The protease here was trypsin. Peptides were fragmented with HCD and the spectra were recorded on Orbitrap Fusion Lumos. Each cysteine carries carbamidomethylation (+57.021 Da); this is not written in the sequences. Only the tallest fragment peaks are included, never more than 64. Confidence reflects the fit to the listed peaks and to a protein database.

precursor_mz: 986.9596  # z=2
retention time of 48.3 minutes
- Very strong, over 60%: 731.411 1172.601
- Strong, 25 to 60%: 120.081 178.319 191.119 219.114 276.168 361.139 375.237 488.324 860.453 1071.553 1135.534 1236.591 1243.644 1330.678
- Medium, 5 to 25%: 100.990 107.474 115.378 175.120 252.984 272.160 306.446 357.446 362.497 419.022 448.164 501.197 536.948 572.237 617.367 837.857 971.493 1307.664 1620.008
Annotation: 1172.60 y10-CH4SO, 731.41 y6, 1071.55 y9-CH4SO, 860.45 y7, 375.24 y3, 1243.64 y11-CH4SO, 276.17 y2, 488.32 y4, 219.11 b2, 1236.59 y10, 191.12 a2, 120.08 immonium F, 361.14 TGSD internal, 1135.53 y9, 175.12 y1, 617.37 y5, 501.20 QENE internal, 971.49 y8-NH3
Putative IDs: {"FATGSDSATM[Oxidation]QENELVTR": "99%"}
PTMs: oxidation on M10; Theoretical neutral mass: 1971.8844 Da; Error: +10.3 ppm; Intensity explained: 73%